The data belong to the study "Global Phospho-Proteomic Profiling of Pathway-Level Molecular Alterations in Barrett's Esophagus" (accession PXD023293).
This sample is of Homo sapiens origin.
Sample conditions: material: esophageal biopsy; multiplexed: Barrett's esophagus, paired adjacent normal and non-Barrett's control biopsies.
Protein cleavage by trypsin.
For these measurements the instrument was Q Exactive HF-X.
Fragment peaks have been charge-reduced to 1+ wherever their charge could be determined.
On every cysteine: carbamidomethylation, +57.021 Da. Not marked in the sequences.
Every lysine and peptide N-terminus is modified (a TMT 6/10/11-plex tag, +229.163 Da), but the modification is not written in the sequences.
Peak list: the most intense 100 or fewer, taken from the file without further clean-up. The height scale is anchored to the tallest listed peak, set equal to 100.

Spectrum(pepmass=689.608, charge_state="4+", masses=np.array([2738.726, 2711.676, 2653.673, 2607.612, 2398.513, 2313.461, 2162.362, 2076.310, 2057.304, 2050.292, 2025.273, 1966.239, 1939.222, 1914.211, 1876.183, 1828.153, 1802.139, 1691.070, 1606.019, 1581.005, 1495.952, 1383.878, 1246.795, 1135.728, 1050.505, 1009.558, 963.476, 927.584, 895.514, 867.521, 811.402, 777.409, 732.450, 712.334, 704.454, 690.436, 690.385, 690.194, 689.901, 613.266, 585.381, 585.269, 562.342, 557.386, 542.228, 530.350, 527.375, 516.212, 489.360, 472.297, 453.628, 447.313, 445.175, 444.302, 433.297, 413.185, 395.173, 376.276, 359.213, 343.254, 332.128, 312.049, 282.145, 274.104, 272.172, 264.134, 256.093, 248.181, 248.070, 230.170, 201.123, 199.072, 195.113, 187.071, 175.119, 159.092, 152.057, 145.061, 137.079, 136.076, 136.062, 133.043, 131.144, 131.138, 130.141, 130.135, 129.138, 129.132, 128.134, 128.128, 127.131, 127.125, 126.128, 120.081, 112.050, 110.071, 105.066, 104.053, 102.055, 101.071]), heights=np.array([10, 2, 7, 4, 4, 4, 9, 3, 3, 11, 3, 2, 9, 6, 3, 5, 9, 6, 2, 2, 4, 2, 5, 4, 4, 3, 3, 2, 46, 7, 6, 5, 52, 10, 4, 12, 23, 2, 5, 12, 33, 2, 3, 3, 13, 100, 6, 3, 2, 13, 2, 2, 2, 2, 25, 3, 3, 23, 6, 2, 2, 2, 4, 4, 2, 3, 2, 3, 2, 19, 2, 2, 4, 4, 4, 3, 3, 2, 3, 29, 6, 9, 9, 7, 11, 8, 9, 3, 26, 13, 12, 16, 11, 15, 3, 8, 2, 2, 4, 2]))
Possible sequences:
1. ELLFYPPSMEAVVSGESCPGK	99%
Bond coverage: 11 of 20
Observed mass: 2754.403 Da
Fragment ions:
102.055 immonium E
104.053 immonium M
120.081 immonium F
126.128 reporter
127.125 reporter
127.131 reporter
128.128 reporter
128.134 reporter
129.132 reporter
129.138 reporter
130.135 reporter
130.141 reporter
131.138 reporter
131.144 reporter
133.043 immonium C(cam)
136.076 immonium Y
137.079 immonium Y isotope
145.061 internal SG
187.071 internal GE
195.113 internal PP
230.170 intact tag
248.070 internal SC
256.093 internal SGE-18
264.134 internal PPS-18
274.104 internal SGE
282.145 internal PPS
332.128 internal MEA
359.213 b1
376.276 y1
413.185 internal PPSM
433.297 y2
444.302 a2
445.175 internal PSME
472.297 b2
516.212 internal PSMEA
530.350 y3
542.228 internal PPSME
557.386 a3
585.381 b3
613.266 internal PPSMEA
704.454 a4
732.450 b4
777.409 y5
867.521 a5
895.514 b5
963.476 y7
1050.505 y8